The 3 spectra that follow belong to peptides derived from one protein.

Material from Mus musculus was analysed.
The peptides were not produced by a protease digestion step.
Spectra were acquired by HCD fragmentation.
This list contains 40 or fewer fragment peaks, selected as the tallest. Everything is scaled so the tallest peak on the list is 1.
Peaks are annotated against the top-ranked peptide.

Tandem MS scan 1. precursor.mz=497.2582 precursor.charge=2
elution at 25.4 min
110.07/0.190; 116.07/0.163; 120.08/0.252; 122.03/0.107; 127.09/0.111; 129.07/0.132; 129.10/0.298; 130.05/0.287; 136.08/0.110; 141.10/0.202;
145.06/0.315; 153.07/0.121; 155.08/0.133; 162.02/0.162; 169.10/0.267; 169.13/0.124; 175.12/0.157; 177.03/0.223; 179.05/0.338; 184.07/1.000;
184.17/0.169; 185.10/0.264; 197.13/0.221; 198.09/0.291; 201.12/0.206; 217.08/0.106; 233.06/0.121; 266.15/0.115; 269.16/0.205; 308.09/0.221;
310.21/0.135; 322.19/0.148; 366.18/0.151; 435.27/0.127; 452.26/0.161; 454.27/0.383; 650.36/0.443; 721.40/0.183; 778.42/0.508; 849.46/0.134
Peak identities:
175.12	y1 +R
322.19	y2 +F
435.27	y3 +L
650.36	y5 +SQ
721.40	y6 +A
778.42	y7 +G
849.46	y8 +A
145.06	b2 +GS
198.09	b3-H2O
120.08	imm. F
Interpretation: GSAGASQLFR
Reliability: 0.99
Runners-up: nothing close

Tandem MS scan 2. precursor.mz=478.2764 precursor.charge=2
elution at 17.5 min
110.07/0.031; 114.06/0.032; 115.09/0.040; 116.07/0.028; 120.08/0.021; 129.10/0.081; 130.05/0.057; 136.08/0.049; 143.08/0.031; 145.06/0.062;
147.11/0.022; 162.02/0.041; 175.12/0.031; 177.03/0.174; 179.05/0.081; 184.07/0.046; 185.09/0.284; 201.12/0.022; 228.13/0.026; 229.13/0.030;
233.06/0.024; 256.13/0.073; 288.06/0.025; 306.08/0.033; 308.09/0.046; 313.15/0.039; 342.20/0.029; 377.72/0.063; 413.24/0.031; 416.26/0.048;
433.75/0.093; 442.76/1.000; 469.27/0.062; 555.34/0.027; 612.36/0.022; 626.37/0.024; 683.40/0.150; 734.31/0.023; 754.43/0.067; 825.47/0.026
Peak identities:
416.26	y4
114.06	b1 +(ac)-A
185.09	b2 +A
256.13	b3 +A
313.15	b4 +G
433.75	b9++
229.13	y2-NH3
555.34	y5-NH3
626.37	y6-NH3
683.40	y7-NH3
342.20	y7-NH3++
754.43	y8-NH3
377.72	y8-NH3++
825.47	y9-NH3
413.24	y9-NH3++
228.13	a3
469.27	precursor-H2O++
Interpretation: (ac)-AAAGARGLRA
Reliability: 0.99
Runners-up: nothing close

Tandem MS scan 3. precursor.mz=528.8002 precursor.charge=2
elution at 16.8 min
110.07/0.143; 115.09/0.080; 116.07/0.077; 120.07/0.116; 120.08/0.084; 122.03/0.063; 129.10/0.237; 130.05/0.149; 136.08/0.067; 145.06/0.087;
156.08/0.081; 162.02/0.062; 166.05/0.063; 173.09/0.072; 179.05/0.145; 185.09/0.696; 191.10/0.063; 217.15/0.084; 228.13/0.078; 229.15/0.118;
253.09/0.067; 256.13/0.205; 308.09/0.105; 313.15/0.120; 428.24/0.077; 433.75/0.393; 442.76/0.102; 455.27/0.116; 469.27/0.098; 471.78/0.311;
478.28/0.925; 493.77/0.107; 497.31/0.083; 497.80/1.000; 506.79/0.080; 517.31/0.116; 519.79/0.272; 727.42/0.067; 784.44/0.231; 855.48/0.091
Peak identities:
120.07	y1 +T
191.10	y2 +A
517.31	y5 +GLR
185.09	b2 +(ac)-AA
256.13	b3 +A
313.15	b4 +G
433.75	b9++
469.27	b10++ +A
173.09	y2-H2O
727.42	y7-NH3
784.44	y8-NH3
855.48	y9-NH3
428.24	y9-NH3++
228.13	a3
519.79	precursor-H2O++
Interpretation: (ac)-AAAGARGLRAT
Reliability: 0.99
Runners-up: nothing close

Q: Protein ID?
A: Mitochondrial pyruvate carrier 2 (Mpc2, Q9D023).

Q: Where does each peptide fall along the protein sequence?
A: AAAGARGLRA (2-11), AAAGARGLRAT (2-12), GSAGASQLFR (104-113).

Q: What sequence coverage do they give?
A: 21 of 127 residues (17%).